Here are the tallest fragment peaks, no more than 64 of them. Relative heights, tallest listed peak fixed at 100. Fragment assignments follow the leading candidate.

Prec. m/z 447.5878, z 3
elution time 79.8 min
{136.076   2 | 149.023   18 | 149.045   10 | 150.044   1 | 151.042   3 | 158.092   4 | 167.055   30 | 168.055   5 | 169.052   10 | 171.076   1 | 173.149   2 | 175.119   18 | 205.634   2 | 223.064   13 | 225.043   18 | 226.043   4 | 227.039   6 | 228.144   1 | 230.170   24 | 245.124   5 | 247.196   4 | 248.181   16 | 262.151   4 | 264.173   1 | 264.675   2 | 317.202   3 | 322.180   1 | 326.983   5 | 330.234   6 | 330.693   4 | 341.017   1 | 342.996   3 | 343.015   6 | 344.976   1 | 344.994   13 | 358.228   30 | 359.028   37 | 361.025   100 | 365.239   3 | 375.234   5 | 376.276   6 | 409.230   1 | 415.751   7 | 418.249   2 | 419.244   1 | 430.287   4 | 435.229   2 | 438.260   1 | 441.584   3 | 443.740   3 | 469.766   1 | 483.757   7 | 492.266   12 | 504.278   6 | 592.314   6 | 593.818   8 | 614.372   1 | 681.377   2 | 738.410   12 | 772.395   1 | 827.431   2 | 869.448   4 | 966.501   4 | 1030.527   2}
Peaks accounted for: 175.119 is y1 | 262.151 is y2 | 375.234 is y3 | 504.278 is y4 | 330.693 is y5²⁺ | 443.740 is y7²⁺ | 492.266 is y8²⁺ | 358.228 is b1 | 681.377 is b4 | 419.244 is b5²⁺ | 158.092 is y1-NH3 | 245.124 is y2-NH3 | 322.180 is y5-NH3²⁺ | 772.395 is y6-NH3 | 869.448 is y7-NH3 | 435.229 is y7-NH3²⁺ | 966.501 is y8-NH3 | 330.234 is a1 | 441.584 is p-H2O³⁺ | 230.170 is whole tag
Proposed peptides:
1) [TMT6plex]-QPPERELSR [near certain, 99%]
Chemical formula: C54[13C]4H98N17[15N]O18
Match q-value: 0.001
Protein: Small ribosomal subunit protein mS40 (MRPS18B, Q9Y676)
Residues the ladder does not order: P3-E4

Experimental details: Organism: Homo sapiens. Experimental condition: material: lung tissue; clinical group: never-smoker lung adenocarcinoma without EGFR or ALK alteration; extract: tryptic peptides, high-pH reversed-phase fraction, global proteome; fraction: 15. The proteins had been digested by trypsin. The measurements used Q Exactive as the mass spectrometer and HCD for fragmentation.